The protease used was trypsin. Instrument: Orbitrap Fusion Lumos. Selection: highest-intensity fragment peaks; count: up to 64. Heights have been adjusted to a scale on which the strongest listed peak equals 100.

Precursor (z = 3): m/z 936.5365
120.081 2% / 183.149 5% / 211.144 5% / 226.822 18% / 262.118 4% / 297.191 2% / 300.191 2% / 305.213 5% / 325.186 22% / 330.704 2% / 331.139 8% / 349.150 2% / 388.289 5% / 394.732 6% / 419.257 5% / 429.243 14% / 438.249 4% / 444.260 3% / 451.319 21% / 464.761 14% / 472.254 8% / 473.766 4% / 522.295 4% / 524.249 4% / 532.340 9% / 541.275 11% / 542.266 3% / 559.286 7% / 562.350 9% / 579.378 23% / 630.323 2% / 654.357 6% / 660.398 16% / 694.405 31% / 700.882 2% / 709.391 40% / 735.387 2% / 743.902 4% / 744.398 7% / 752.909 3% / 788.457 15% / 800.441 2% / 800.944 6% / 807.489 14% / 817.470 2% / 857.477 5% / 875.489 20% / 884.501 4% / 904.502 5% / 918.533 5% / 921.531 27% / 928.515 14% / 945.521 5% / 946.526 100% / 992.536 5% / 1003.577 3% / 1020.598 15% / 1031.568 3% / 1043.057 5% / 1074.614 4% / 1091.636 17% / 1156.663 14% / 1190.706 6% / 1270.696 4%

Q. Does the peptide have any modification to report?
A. Yes, it carries a TMTpro tag on the N-terminus and a TMTpro tag on K20.

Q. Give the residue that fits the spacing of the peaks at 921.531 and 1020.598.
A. The match is valine (V): gap 99.067, residue mass 99.068.

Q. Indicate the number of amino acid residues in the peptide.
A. Its length is 20 residues.

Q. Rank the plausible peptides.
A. [TMTpro]-NLQQSAPINFSLVAVNLDQK[TMTpro], probability 99%

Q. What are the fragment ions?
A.
mz,ion
120.08,immonium F
183.15,PI-CO internal
211.14,PI internal
262.12,NF internal
300.19,SLV internal
305.21,tag ion
325.19,PIN internal
331.14,NFS-H2O internal
349.15,NFS internal
419.26,b(1)+
451.32,y(1)+
472.25,PINF internal
532.34,b(2)+
559.29,PINFS internal
562.35,y(2)-NH3+
579.38,y(2)+
660.40,b(3)+
694.41,y(3)+
788.46,b(4)+
807.49,y(4)+
817.47,y(12)-H2O++
857.48,b(5)-H2O+
875.49,b(5)+
904.50,y(5)-NH3+
918.53,a(6)+
921.53,y(5)+
928.52,b(6)-H2O+
946.53,b(6)+
1003.58,y(6)-NH3+
1020.60,y(6)+
1091.64,y(7)+
1156.66,b(8)+
1190.71,y(8)+
1270.70,b(9)+

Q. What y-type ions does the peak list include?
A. y1, y2, y3, y4, y5, y6, y7 and y8.